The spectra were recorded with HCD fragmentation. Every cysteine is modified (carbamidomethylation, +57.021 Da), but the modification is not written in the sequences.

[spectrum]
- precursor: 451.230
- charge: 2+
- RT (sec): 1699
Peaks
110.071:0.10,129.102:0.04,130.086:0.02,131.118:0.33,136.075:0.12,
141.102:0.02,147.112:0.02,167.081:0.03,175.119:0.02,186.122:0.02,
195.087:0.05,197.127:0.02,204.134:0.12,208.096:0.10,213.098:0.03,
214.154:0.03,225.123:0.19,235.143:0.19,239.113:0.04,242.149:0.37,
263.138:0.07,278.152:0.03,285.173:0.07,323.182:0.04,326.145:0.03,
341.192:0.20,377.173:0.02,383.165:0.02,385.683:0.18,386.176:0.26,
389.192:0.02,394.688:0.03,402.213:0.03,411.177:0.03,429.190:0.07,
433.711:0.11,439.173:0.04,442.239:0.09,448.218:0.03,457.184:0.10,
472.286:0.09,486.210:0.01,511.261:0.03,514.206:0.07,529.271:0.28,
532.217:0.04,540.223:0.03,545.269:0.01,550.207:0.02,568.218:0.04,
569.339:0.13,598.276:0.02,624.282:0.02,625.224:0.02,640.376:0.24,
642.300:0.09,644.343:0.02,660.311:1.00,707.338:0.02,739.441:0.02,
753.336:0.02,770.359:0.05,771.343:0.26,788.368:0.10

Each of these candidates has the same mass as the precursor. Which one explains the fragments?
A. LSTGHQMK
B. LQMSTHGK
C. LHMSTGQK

LQMSTHGK, labeled B.

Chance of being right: 99%
Identified fragments:
Imm-H: 110.071
y1-H2O: 129.102
y1-NH3: 130.086
y1: 147.112
y2-H2O: 186.122
int. HG: 195.087
y2: 204.134
a2: 214.154
b2-NH3: 225.123
int. TH: 239.113
b2: 242.149
y3-H2O: 323.182
int. STH: 326.145
y3: 341.192
int. STHG: 383.165
y7-H2O++: 385.683
y7-NH3++: 386.176
y7++: 394.688
y4: 442.239
int. MSTH: 457.184
y5-H2O: 511.261
y5: 529.271
y6-H2O: 642.300
y6: 660.311
y7-H2O: 770.359
y7-NH3: 771.343
y7: 788.368